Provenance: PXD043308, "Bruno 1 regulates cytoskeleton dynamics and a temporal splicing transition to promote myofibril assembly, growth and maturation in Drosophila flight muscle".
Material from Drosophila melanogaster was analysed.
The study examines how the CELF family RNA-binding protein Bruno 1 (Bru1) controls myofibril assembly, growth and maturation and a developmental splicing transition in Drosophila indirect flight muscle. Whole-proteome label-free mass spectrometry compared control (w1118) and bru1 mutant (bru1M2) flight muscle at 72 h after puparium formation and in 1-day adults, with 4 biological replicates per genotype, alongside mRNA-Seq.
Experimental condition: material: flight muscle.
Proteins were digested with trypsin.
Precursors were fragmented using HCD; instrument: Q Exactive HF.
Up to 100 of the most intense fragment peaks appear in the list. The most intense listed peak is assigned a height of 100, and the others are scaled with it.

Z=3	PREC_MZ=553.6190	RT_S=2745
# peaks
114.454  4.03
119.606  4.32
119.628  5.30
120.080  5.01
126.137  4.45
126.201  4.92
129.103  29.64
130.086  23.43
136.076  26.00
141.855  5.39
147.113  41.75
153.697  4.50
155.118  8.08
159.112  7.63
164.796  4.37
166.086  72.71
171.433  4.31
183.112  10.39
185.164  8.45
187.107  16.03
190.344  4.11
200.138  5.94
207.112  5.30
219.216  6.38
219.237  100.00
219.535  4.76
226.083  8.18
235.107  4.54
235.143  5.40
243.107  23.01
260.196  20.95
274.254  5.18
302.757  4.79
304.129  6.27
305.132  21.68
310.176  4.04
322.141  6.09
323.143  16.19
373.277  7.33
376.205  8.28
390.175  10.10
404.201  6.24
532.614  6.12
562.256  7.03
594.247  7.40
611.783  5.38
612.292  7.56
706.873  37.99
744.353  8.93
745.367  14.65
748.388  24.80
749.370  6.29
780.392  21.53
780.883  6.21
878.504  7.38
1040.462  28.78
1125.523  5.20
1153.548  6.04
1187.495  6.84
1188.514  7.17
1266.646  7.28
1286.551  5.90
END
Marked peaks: 147.113 y1 +K | 260.196 y2 +L | 373.277 y3 +I | 706.873 y12 2+ | 780.392 y13 2+ +M[+15.9949] | 304.129 b3 +VM[+15.9949]G | 1286.551 b11 | 129.103 y1-H2O | 130.086 y1-NH3 | 748.388 y13-CH4SO 2+ | 183.112 b2-CH4SO | 1153.548 b10-H2O
Likeliest peptide: VM[+15.9949]GERPIQDEDILK
Assignment confidence: very likely
Modified residues: oxidation on M2 | Monoisotopic mass: 1657.8345 Da | Mass error: +0.4 ppm | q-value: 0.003 | Taxon: Drosophila melanogaster | Precursor neutral mass: 1657.835 Da